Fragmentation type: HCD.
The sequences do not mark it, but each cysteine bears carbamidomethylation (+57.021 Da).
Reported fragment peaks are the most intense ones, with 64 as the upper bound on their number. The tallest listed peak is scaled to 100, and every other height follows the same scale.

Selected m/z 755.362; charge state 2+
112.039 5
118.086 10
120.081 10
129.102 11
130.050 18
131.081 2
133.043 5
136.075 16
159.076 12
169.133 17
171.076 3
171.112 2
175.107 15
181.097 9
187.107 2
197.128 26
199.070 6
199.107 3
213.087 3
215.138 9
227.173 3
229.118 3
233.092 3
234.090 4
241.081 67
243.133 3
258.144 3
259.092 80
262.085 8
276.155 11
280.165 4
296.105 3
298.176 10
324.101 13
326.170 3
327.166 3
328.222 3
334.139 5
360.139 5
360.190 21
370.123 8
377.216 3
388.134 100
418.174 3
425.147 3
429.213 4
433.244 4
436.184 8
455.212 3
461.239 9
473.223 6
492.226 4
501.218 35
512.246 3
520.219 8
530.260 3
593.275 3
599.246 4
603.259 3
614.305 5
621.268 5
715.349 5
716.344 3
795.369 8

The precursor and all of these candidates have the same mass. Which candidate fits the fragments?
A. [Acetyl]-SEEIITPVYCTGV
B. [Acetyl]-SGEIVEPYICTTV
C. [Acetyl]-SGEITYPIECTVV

Option: A; peptide: [Acetyl]-SEEIITPVYCTGV. Totals of matched b and y ions: 12 for A, 2 for B and 2 for C.

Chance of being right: 99%
Annotated peaks: 118.086 is y1; 175.107 is y2; 276.155 is y3; 436.184 is y4; 599.246 is y5; 795.369 is y7; 130.050 is b1; 259.092 is b2; 388.134 is b3; 501.218 is b4; 614.305 is b5; 715.349 is b6; 258.144 is y3-H2O; 418.174 is y4-H2O; 241.081 is b2-H2O; 370.123 is b3-H2O; 360.139 is a3; 473.223 is a4; 131.081 is int(TG-CO); 159.076 is int(TG); 169.133 is int(PV-CO); 171.112 is int(TP-CO); 181.097 is int(TP-H2O); 197.128 is int(PV); 199.107 is int(TP); 215.138 is int(IT); 227.173 is int(II); 234.090 is int(CT-CO); 243.133 is int(EI); 262.085 is int(CT); 280.165 is int(TPV-H2O); 296.105 is int(YC-CO); 298.176 is int(TPV); 324.101 is int(YC); 328.222 is int(IIT); 360.190 is int(PVY); 425.147 is int(YCT); 461.239 is int(TPVY); 520.219 is int(PVYC); 621.268 is int(PVYCT); 133.043 is Imm-C(cam); 136.075 is Imm-Y